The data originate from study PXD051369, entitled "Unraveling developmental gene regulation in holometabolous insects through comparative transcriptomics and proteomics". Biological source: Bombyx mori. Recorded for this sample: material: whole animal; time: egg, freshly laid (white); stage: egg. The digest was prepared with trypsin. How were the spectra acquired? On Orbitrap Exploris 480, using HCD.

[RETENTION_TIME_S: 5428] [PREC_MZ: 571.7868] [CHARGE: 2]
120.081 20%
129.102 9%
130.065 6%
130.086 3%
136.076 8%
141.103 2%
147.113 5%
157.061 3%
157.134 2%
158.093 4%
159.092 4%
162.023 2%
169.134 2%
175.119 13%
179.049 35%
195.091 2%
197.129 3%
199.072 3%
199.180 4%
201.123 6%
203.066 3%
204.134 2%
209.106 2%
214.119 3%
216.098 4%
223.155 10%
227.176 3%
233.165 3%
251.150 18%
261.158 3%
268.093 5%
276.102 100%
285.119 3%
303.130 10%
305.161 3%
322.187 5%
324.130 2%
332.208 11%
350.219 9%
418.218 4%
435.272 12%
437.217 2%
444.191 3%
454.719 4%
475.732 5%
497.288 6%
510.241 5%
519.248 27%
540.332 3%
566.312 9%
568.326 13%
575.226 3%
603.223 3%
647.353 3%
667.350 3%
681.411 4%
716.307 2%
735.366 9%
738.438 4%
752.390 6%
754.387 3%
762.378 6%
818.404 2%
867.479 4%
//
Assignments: 179.05 -> y1 | 276.10 -> y2 | 251.15 -> b2 | 350.22 -> b3 | 497.29 -> b4 | 568.33 -> b5 | 681.41 -> b6 | 738.44 -> b7 | 867.48 -> b8 | 332.21 -> b3-H2O | 223.16 -> a2 | 540.33 -> a5 | 120.08 -> immonium F
Assignment: HLVFAIGEPC[Carbamidomethyl] [confident]
PTMs: carbamidomethylation on C10 | Error: +0.0 ppm